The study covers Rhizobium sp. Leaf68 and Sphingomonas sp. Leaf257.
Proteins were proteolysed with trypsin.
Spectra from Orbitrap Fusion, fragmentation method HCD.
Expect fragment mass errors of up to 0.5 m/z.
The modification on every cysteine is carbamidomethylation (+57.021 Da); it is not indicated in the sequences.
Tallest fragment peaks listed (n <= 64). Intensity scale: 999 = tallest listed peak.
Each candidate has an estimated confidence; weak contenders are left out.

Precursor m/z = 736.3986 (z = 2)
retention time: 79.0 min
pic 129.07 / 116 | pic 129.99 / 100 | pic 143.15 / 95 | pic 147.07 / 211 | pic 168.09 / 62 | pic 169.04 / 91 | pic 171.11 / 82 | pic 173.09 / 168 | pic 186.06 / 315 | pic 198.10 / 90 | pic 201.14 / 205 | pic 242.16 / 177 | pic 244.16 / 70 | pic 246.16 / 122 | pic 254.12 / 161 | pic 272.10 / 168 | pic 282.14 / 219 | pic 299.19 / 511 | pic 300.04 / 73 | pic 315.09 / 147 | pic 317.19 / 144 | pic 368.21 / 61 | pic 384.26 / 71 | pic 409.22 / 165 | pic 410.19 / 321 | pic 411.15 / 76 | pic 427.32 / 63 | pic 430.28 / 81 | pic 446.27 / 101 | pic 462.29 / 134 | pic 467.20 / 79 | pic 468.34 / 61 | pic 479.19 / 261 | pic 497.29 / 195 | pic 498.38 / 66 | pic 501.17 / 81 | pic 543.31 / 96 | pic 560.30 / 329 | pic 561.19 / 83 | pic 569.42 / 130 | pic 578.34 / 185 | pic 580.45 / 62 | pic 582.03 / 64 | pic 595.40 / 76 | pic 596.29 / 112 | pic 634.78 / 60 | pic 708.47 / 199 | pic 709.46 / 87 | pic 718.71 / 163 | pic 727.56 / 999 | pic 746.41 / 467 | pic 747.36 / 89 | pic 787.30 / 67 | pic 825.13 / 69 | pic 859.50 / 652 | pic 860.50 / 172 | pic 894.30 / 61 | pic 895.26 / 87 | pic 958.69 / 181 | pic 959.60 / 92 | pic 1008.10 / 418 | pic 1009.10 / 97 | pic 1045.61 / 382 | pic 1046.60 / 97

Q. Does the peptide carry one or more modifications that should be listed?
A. No, nothing to report.

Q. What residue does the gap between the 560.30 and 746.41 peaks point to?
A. It works out to 186.11, which fits tryptophan (W) (residue mass 186.08).

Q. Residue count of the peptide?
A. Peptide length = 13 residues.

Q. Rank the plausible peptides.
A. {"QGLQSVLWNEAVK": "99%"}

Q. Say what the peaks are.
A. y1-H2O (129.07) | y1 (147.07) | b2-H2O (168.09) | b2-NH3 (169.04) | b2 (186.06) | y2 (246.16) | b3-NH3 (282.14) | b3 (299.19) | y3 (317.19) | b4-H2O (409.22) | b4-NH3 (410.19) | b4-NH3 13C (411.15) | b4 (427.32) | y7++ (430.28) | y4 (446.27) | b5-NH3 (497.29) | b5-NH3 13C (498.38) | y5-NH3 (543.31) | y5 (560.30) | y5 13C (561.19) | b6-H2O (595.40) | b6-NH3 (596.29) | b7-H2O (708.47) | b7-H2O 13C (709.46) | precursor-H2O++ (727.56) | y6 (746.41) | y6 13C (747.36) | y7 (859.50) | y7 13C (860.50) | y8 (958.69) | y8 13C (959.60) | y9 (1045.61) | y9 13C (1046.60)

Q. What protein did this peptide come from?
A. Catalase (NS258_05565, A0A147IJX5, Sphingomonas sanguinis), residues 271 to 283; it is shared, with other genes numbering 3.

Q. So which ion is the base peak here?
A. Peak m/z 727.56 -> precursor-H2O++: the whole peptide after loss of water.